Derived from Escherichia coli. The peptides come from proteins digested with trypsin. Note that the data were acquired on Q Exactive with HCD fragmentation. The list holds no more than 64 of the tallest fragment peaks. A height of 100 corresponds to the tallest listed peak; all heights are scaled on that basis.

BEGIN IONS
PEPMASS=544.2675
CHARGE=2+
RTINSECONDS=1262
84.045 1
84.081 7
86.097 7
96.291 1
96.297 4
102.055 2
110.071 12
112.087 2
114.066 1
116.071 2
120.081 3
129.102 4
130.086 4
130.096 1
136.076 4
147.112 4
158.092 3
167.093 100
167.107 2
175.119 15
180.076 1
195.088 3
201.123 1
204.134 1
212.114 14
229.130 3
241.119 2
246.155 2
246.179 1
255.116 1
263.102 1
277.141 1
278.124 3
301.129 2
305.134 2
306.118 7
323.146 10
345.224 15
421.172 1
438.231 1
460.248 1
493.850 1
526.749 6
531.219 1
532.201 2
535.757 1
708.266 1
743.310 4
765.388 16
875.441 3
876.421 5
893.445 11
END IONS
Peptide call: (cam)-HQGTFDVAR [65%]; or H(cam)QGTFDVAR [20%]
The peaks do not settle the modification site.
Protein match: Periplasmic oligopeptide-binding protein OppA (oppA, P23843) | Observed mass: 1086.520 Da
Fragment ions for the first candidate:
y1 175.12
y2 246.16
y3 345.22
y4 460.25
y7 765.39
y8 893.45
b1 195.09
b2 323.15
b6 743.31
y1-17 158.09
y2-17 229.13
y8-18 875.44
y8-17 876.42
b2-18 305.13
b2-17 306.12
a1 167.09
precursor-17^2 535.76
internal FD 263.10
internal GTFD 421.17
imm. Q-17 84.05
imm. H 110.07
imm. R-17 112.09
imm. F 120.08